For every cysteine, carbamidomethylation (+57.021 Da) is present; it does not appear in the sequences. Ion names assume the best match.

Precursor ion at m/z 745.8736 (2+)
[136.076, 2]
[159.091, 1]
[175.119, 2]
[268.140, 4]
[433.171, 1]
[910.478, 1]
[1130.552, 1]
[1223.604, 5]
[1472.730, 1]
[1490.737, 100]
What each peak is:
mz,ion
175.119,y1
910.478,y7
1223.604,y10
268.140,b2
1130.552,b10
1490.737,prec
136.076,immonium Y
159.091,immonium W
Rank 1: (-17.03)-QRPSESSIVYWR - 90%
Mods: cyclisation to pyroglutamate on the N-terminus
Calculated monoisotopic mass: 1489.7314 Da
Cleavages seen: 4 of 11
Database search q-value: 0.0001
Order not shown by the fragments: Q1-R2, P3-E5, S6-Y10

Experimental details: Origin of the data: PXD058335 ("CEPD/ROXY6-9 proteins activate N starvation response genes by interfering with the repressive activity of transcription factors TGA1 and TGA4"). The biological source of the sample is Arabidopsis thaliana. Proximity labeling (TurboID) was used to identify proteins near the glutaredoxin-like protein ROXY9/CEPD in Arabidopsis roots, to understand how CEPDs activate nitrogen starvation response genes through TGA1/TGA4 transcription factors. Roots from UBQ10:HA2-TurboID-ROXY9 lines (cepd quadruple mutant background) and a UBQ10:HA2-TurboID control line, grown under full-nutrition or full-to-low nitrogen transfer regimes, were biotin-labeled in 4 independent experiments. The sample: strain: Col-0; material: root; treatment: biotin 150 µM, 1 h; extract: streptavidin pull-down of biotinylated proteins. The protease here was trypsin. What were the spectra measured on? Q Exactive HF. Fragment peaks have been charge-reduced to 1+ wherever their charge could be determined.